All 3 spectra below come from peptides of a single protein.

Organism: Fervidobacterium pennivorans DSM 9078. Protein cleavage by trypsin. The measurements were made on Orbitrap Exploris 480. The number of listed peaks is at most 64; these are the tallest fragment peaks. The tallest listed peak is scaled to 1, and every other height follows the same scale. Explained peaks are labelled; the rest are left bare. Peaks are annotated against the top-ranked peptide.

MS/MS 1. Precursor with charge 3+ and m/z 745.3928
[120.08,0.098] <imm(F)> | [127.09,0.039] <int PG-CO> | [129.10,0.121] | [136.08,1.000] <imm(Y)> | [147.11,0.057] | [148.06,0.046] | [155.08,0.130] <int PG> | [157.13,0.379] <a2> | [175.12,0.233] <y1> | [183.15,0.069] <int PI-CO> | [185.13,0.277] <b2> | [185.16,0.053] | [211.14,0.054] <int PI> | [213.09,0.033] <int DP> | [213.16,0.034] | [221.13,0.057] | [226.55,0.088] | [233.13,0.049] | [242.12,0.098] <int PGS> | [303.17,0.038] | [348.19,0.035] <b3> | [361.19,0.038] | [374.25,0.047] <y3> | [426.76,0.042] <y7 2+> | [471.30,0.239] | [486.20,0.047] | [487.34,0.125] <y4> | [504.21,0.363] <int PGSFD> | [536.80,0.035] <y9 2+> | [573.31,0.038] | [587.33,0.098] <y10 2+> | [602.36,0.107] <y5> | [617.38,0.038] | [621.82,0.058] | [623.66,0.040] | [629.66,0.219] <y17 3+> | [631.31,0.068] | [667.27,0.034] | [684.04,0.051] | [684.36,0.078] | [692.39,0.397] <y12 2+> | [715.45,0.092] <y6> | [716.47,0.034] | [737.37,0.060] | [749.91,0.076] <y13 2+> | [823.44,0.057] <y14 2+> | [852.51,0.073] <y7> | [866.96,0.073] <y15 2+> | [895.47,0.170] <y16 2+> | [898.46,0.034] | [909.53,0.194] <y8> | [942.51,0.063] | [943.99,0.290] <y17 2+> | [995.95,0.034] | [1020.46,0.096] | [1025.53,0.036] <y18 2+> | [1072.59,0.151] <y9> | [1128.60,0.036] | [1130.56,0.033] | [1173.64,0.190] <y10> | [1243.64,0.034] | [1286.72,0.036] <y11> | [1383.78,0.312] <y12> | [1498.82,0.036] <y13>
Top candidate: AIYPGSFDPITYGHIDIAKR (99%)

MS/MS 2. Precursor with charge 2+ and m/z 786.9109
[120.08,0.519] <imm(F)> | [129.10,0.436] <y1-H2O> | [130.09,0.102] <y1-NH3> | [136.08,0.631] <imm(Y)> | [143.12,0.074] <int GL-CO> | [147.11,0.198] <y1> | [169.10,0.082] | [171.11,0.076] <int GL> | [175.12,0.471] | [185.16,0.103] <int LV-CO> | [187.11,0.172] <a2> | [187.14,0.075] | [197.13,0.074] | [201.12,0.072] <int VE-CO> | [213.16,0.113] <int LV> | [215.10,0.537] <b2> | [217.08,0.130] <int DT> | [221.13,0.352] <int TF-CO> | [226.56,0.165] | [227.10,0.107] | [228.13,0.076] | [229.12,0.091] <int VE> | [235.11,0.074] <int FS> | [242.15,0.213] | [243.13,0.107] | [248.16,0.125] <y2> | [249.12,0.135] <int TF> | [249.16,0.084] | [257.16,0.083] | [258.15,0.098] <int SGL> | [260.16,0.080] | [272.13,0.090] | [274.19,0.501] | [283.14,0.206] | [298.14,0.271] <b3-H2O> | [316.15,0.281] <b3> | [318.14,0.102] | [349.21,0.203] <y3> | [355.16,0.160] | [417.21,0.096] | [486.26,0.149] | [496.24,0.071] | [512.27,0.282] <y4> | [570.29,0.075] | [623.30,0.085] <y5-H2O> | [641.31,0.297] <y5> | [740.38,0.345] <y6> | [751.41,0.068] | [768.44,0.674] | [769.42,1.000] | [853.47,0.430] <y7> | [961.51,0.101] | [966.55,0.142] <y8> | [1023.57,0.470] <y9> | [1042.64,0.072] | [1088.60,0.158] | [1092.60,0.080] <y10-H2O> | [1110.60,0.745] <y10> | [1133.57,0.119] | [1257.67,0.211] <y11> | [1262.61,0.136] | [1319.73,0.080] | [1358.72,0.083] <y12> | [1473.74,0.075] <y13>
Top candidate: VDTFSGLLVEYTTK (99%)

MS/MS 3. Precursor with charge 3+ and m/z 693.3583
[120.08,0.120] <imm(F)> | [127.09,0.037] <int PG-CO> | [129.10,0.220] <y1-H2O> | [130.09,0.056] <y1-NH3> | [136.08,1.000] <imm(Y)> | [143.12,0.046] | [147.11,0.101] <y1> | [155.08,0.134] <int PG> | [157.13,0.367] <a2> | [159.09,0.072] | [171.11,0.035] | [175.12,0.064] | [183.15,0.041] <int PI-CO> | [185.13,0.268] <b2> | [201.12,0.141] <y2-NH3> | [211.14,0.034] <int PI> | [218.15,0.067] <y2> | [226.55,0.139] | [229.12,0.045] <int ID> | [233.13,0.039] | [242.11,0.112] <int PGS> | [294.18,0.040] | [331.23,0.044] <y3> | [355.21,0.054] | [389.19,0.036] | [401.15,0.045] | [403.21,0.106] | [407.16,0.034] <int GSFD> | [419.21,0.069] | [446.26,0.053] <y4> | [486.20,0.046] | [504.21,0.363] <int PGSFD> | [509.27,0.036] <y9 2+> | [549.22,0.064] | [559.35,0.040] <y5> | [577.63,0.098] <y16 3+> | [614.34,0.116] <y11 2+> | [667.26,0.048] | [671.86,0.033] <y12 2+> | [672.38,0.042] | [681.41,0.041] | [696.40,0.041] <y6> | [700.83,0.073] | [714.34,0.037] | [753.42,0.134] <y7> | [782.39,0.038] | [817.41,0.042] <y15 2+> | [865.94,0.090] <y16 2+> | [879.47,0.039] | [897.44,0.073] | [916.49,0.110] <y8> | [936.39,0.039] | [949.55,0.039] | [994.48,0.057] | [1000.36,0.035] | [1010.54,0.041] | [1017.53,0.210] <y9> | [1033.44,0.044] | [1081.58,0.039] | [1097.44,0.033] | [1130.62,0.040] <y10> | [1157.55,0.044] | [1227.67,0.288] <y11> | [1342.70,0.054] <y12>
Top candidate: AIYPGSFDPITYGHIDIAK (99%)

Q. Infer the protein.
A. Phosphopantetheine adenylyltransferase (coaD, H9UA43).

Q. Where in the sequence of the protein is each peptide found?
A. AIYPGSFDPITYGHIDIAK (4-22), AIYPGSFDPITYGHIDIAKR (4-23), VDTFSGLLVEYTTK (66-79).

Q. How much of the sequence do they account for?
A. The peptides include 34 of the 161 residues of the protein (21%).